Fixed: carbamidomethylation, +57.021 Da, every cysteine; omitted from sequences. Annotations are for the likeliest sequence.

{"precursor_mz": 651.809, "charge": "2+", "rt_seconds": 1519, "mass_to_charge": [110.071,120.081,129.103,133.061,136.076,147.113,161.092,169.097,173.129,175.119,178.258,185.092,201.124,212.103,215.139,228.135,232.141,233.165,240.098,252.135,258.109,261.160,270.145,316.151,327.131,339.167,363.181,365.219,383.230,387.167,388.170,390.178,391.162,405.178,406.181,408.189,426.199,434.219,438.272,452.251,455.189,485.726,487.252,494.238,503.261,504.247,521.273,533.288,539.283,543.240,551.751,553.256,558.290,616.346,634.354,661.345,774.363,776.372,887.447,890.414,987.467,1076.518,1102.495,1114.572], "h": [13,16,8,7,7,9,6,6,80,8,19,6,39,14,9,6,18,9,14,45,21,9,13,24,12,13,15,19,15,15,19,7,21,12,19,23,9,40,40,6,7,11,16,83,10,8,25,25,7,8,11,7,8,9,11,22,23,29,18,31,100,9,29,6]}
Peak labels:
y9: 987.47
y9^2+: 494.24
a2: 173.13
y4: 434.22
b2: 201.12
y8: 890.41
y7: 776.37
y10: 1102.50
y5: 533.29
b3: 316.15
y6: 661.35
y2: 232.14
y3: 363.18
int PN: 212.10
int DPN: 327.13
y9-17^2+: 485.73
y10^2+: 551.75
y10-17^2+: 543.24
y1: 175.12
int PNDQ: 455.19
int QV: 228.14
Interpretation: SLDPNDQVAMGR, probability 99%
Calculated monoisotopic mass: 1301.6034 Da
Bonds covered: 10 of 11
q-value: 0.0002
Neutral mass: 1301.603 Da
Termini: one end was not made by the enzyme

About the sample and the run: Taxon: Homo sapiens. Experimental condition: material: cell lysate affinity pull-down; extract: anti-HA pull-down. The enzyme used for digestion was trypsin. Fragmentation: HCD; instrument: Orbitrap Fusion Lumos.